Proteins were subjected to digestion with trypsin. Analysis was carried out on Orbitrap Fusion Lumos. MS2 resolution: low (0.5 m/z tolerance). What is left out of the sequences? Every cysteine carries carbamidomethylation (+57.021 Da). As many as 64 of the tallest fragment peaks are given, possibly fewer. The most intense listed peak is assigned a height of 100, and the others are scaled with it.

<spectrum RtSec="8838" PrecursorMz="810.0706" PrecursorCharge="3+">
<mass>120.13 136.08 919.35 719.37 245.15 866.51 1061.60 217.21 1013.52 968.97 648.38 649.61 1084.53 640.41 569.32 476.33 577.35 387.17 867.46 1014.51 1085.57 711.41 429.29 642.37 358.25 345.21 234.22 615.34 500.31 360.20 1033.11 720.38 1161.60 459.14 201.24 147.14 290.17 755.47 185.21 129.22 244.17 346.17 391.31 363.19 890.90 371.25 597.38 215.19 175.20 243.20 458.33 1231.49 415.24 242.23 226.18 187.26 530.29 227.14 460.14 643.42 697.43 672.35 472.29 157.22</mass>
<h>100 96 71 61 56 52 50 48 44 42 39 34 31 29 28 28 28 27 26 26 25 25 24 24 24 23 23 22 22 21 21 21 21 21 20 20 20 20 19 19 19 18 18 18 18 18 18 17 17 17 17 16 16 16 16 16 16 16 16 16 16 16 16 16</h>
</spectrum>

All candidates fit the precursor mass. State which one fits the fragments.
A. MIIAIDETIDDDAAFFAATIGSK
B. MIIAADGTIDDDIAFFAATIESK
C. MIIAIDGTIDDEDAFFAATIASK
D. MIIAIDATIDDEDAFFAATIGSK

B: MIIAADGTIDDDIAFFAATIESK.

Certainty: 99%
Annotation: 120.13 -> imm. F, 147.14 -> y1+, 217.21 -> a2+, 234.22 -> y2+, 245.15 -> b2+, 345.21 -> y3-H2O+, 358.25 -> b3+, 360.20 -> y7++, 363.19 -> y3+, 429.29 -> b4+, 458.33 -> y4-H2O+, 472.29 -> a5+, 476.33 -> y4+, 500.31 -> b5+, 577.35 -> y5+, 597.38 -> b6-H2O+, 615.34 -> b6+, 648.38 -> y6+, 672.35 -> b7+, 719.37 -> y7+, 720.38 -> y7+ iso1, 755.47 -> b8-H2O+, 866.51 -> y8+, 867.46 -> y8+ iso1, 890.90 -> b17++, 1013.52 -> y9+, 1014.51 -> y9+ iso1, 1084.53 -> y10+, 1085.57 -> y10+ iso1, 1231.49 -> b12+